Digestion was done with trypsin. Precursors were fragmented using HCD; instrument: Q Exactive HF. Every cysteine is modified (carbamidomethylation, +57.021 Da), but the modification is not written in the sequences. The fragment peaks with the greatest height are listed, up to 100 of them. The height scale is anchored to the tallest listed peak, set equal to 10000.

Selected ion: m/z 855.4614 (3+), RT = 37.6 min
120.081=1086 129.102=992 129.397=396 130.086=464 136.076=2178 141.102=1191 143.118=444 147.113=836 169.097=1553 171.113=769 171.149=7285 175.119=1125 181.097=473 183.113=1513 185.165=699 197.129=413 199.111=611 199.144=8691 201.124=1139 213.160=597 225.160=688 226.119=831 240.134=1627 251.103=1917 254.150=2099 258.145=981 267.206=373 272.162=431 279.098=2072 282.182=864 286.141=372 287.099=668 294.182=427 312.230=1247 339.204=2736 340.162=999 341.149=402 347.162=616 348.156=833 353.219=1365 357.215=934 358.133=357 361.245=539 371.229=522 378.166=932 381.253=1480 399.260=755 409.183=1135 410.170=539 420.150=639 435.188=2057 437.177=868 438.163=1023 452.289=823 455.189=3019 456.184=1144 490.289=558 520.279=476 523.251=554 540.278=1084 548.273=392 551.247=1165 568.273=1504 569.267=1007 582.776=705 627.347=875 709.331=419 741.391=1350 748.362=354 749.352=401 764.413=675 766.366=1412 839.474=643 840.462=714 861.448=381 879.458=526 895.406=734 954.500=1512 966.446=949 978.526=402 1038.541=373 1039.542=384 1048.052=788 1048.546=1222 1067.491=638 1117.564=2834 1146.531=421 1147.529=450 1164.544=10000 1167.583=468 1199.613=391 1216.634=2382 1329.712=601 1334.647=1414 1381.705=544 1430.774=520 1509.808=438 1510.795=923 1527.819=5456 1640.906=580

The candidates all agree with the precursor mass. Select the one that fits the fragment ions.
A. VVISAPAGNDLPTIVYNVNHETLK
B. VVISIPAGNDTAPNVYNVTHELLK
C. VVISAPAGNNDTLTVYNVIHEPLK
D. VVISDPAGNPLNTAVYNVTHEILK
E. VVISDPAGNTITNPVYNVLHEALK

Candidate A. The counts of b and y ions that match are 18 for A, 5 for B, 6 for C, 4 for D and 6 for E.

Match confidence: 99%
Matched peaks: 147.113 [y1], 361.245 [y3], 490.289 [y4], 627.347 [y5], 741.391 [y6], 840.462 [y7], 954.500 [y8], 1117.564 [y9], 1216.634 [y10], 1329.712 [y11], 1430.774 [y12], 1527.819 [y13], 764.413 [y13++], 1640.906 [y14], 1048.052 [y19++], 199.144 [b2], 312.230 [b3], 399.260 [b4], 129.102 [y1-H2O], 130.086 [y1-NH3], 1199.613 [y10-NH3], 1509.808 [y13-H2O], 1510.795 [y13-NH3], 1039.542 [y19-NH3++], 381.253 [b4-H2O], 452.289 [b5-H2O], 171.149 [a2], 226.119 [internal PAG], 240.134 [internal APA], 254.150 [internal ISA-H2O], 272.162 [internal ISA], 287.099 [internal GND], 340.162 [internal PAGN], 371.229 [internal VISA], 455.189 [internal PAGND], 568.273 [internal PAGNDL], 136.076 [immonium Y], 1048.546 [y19++ isotope]